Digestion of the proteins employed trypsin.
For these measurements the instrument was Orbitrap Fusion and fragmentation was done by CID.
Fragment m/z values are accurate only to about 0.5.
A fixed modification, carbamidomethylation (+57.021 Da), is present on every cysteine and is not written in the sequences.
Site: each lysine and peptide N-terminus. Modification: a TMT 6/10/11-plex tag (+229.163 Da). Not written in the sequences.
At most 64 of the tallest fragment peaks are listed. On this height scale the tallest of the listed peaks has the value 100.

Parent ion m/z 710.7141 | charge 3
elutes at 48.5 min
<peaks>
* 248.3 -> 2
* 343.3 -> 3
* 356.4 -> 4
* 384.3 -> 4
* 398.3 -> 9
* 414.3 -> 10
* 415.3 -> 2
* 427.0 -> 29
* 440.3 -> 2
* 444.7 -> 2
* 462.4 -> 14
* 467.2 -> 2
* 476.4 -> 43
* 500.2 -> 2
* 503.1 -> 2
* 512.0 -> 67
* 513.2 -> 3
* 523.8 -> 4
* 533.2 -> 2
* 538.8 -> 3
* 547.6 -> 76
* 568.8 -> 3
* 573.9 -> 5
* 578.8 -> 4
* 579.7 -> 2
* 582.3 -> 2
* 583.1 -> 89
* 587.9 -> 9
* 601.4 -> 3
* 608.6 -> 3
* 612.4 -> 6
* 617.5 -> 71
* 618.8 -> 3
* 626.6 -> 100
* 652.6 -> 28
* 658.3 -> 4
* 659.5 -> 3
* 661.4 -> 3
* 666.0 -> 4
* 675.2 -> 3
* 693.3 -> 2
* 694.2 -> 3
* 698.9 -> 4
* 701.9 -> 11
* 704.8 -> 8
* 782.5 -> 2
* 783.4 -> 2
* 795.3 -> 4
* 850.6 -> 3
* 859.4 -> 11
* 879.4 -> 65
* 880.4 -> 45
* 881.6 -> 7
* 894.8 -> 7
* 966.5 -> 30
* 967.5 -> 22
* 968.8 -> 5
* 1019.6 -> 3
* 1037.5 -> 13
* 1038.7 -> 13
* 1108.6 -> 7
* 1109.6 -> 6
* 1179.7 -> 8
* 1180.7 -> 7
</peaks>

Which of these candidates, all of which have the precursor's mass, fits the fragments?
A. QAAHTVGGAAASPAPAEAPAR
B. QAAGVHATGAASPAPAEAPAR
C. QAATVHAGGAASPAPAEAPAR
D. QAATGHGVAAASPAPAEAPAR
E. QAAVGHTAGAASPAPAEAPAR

Answer: D (QAATGHGVAAASPAPAEAPAR). Match counts for b and y ions: 20 for A, 17 for B, 18 for C, 24 for D and 18 for E.

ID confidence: 99%
Fragment annotation: 343.3 -> y3 | 414.3 -> y4 | 782.5 -> y8 | 879.4 -> y9 | 440.3 -> y9++ | 966.5 -> y10 | 1037.5 -> y11 | 1108.6 -> y12 | 1179.7 -> y13 | 601.4 -> b4 | 658.3 -> b5 | 398.3 -> b6++ | 427.0 -> b7++ | 476.4 -> b8++ | 512.0 -> b9++ | 547.6 -> b10++ | 583.1 -> b11++ | 626.6 -> b12++ | 859.4 -> b17++ | 693.3 -> y7-H2O | 1019.6 -> y11-H2O | 617.5 -> b12-H2O++ | 704.8 -> parent-H2O+++ | 415.3 -> y4 13C | 880.4 -> y9 13C | 967.5 -> y10 13C | 1109.6 -> y12 13C | 1180.7 -> y13 13C